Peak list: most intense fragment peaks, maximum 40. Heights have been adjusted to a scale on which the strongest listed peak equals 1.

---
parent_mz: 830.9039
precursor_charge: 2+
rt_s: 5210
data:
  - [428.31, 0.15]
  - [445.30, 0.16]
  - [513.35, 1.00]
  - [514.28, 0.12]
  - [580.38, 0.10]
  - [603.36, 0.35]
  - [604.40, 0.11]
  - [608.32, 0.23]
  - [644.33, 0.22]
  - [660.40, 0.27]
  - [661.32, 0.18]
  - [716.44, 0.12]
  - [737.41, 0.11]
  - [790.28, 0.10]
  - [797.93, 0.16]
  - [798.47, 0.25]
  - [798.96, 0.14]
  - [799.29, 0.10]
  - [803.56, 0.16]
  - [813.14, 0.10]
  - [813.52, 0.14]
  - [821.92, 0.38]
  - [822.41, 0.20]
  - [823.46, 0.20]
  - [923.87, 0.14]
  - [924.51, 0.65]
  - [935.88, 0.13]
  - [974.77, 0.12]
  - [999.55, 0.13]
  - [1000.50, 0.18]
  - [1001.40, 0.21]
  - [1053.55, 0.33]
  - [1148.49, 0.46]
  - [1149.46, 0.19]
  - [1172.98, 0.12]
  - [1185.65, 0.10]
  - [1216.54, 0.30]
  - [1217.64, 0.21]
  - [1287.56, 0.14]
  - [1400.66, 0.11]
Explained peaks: 513.35 y4+ | 660.40 y5+ | 823.46 y6+ | 924.51 y7+ | 1053.55 y8+ | 1216.54 y9+ | 1287.56 y10+ | 644.33 y10++ | 1400.66 y11+ | 445.30 b4+ | 608.32 b5+ | 737.41 b6+ | 1001.40 b8+ | 1148.49 b9+ | 580.38 a5+ | 821.92 parent-H2O++ | 514.28 y4+ isotope | 1149.46 b9+ isotope | 1217.64 y9+ isotope
Proposed sequence: LM(+15.99)LAYETYM(+15.99)PQLR, probability 0.99
PTMs: oxidation on M2 and oxidation on M9
Formula: C74H117N17O22S2
Theoretical neutral mass: 1659.8001 Da
Matched intensity: 63%
Bond coverage: 8 of 12
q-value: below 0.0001
Residues whose order the peaks leave open: L1-M2, P10-R13

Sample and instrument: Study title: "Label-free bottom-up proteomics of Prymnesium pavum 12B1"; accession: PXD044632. The sample was obtained from Prymnesium parvum. Recorded for this sample: strain: 12B1; material: lyophilized cell pellet; extract: tryptic peptides (urea/SDS lysate). Protein digestion was performed with trypsin. The instrument was Orbitrap Fusion, and the fragmentation method was CID. Fragment m/z values are accurate only to about 0.5.